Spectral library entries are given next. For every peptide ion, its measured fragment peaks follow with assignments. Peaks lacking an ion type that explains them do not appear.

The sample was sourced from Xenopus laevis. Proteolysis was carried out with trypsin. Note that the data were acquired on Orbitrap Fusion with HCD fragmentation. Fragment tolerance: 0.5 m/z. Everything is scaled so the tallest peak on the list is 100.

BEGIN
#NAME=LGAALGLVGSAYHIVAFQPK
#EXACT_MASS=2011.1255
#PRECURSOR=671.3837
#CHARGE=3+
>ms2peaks
129.2 = 71 = y1-H2O
136.1 = 46 = Y immonium
143.1 = 34 = a2
147.1 = 47 = y1
171.1 = 65 = b2
242.1 = 69 = b3
244.2 = 100 = y2
285.2 = 41 = a4
313.2 = 54 = b4
354.1 = 26 = y3-H2O
470.4 = 22 = y8^2
590.3 = 34 = y5
659.5 = 36 = y12^2
689.4 = 31 = y6
709.1 = 50 = y13^2
794.2 = 63 = y15^2
802.6 = 24 = y7
886.1 = 25 = y17^2
1173.7 = 23 = y10
1317.6 = 23 = y12
END
How sure: 99%

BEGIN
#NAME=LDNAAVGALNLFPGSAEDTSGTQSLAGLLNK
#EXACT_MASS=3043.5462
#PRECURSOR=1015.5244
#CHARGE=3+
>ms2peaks
129.1 = 50 = y1-H2O
147.2 = 20 = y1
244.1 = 22 = y2-NH3 or y4^2
261.1 = 42 = y2
374.2 = 39 = y3
487.2 = 18 = y4
544.3 = 49 = y5
545.2 = 19 = y5 M+1
615.3 = 33 = y6
695.3 = 19 = b8-NH3
815.5 = 28 = y8
914.6 = 29 = y19-H2O^2
923.6 = 100 = y19^2
939.5 = 23 = b10
943.6 = 19 = y9
1044.6 = 18 = y10
1052.3 = 35 = b11
1101.6 = 38 = y11
1102.6 = 25 = y11 M+1
1188.5 = 31 = y12
1189.6 = 18 = y12 M+1
END
How sure: 99%